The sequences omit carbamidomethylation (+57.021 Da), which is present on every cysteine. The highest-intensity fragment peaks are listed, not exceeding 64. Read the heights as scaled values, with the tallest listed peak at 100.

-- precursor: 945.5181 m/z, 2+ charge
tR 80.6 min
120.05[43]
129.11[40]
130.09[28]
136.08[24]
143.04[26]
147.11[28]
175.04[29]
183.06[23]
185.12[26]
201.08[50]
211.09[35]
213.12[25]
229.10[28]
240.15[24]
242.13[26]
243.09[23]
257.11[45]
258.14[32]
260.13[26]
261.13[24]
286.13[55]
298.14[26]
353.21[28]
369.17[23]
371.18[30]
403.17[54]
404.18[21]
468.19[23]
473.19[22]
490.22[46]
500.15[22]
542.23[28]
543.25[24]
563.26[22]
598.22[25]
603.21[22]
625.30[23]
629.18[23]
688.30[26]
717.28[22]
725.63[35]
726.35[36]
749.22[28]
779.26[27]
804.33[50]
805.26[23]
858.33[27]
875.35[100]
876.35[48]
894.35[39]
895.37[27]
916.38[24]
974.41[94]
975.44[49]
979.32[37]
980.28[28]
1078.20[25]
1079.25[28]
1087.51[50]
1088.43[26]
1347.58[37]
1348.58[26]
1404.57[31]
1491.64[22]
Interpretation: EVGLSGPYLVASNITEIK, probability 99%
Error: +3.7 ppm
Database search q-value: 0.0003
Species: Exaiptasia diaphana
Fragment ions: 136.08 immonium Y | 147.11 y1 | 201.08 a2 | 211.09 b2-H2O | 229.10 b2 | 242.13 y2-H2O | 260.13 y2 | 286.13 b3 | 371.18 a4 or y3-H2O | 468.19 b5-H2O | 473.19 y4-NH3 | 490.22 y4 | 603.21 y5 | 717.28 y6 | 804.33 y7 | 805.26 y7 M+1 | 858.33 y8-NH3 | 875.35 y8 | 876.35 y8 M+1 | 916.38 b9 | 974.41 y9 | 975.44 y9 M+1 | 1087.51 y10 | 1088.43 y10 M+1 | 1347.58 y12 | 1348.58 y12 M+1 | 1404.57 y13 | 1491.64 y14

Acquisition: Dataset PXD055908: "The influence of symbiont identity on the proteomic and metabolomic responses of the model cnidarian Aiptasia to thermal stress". Sample from Exaiptasia diaphana. Sample details: material: host tissue fraction (symbionts removed). The protease used was trypsin. Setup: Orbitrap Fusion Lumos, HCD. Expect fragment mass errors of up to 0.5 m/z.